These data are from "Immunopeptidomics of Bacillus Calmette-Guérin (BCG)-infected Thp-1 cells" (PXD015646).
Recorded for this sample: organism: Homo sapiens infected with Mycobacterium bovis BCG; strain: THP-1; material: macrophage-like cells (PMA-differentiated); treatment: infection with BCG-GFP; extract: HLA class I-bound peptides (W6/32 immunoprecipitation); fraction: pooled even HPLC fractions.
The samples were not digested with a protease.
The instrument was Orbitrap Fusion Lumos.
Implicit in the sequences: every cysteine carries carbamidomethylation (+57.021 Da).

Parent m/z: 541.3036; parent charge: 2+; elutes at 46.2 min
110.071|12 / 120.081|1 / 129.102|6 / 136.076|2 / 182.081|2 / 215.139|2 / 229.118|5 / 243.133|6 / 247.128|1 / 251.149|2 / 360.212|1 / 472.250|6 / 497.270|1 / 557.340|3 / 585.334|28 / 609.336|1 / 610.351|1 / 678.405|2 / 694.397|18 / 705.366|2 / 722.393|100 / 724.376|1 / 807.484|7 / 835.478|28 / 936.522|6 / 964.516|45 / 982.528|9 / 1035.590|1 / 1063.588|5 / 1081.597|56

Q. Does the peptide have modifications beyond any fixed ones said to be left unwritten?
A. Modifications to report: none.

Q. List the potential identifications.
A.
1. RVSELHLEV | confident

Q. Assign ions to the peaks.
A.
| m/z | ion |
|---|---|
| 722.393 | b6 |
| 1081.597 | precursor |
| 964.516 | b8 |
| 585.334 | b5 |
| 835.478 | b7 |
| 694.397 | a6 |
| 110.071 | imm H |
| 807.484 | a7 |
| 936.522 | a8 |
| 472.250 | b4 |
| 243.133 | EL internal |
| 229.118 | y2-H2O |
| 557.340 | a5 |
| 705.366 | b6-NH3 |
| 215.139 | EL-CO internal |
| 251.149 | LH internal |
| 360.212 | y3 |
| 497.270 | y4 |
| 247.128 | y2 |
| 610.351 | y5 |

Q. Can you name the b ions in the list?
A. b4, b5, b6, b7 and b8.